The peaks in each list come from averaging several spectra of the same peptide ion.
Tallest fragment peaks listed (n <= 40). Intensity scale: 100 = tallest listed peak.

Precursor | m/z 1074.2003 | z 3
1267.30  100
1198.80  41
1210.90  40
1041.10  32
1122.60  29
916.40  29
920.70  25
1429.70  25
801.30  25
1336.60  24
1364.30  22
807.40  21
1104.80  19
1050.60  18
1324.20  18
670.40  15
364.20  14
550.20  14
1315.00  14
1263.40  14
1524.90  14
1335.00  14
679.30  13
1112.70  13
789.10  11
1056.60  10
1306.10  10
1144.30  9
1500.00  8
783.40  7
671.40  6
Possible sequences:
#1 STDTAVILDPVMATGGTANAVITTLQEWGC[+57.0215]K (confidence 90%)
Modified residues: carbamidomethylation on C30
Theoretical neutral mass: 3219.5792 Da
Explained intensity: 82%
Bonds covered: 11 of 30
Protein: Putative uracil phosphoribosyltransferase urg2 (urg2, Q9US43)
Residues: 118-148
Taxon: Schizosaccharomyces pombe
Residues whose order the peaks leave open: S1-I7, M12-I22, G29-K31
Annotation:
y3+	364.20
y4+	550.20
b7-H2O+	670.40
b7-H2O+ M+1	671.40
y5+	679.30
b8-H2O+	783.40
b8+	801.30
y6+	807.40
b9+	916.40
y7+	920.70
b22-H2O++	1041.10
y21++	1104.80
b11+	1112.70
y9+	1122.60
y22-H2O++	1144.30
b25-H2O++	1198.80
y23++	1210.90
y24++	1267.30
y25-H2O++ or b13+	1315.00
b27++	1336.60
y26-H2O++	1364.30
b28++	1429.70

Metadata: Sampled organism(s): Schizosaccharomyces pombe. Which fragmentation method? CID. Fragments were measured at unit resolution, so match them within 0.5 m/z.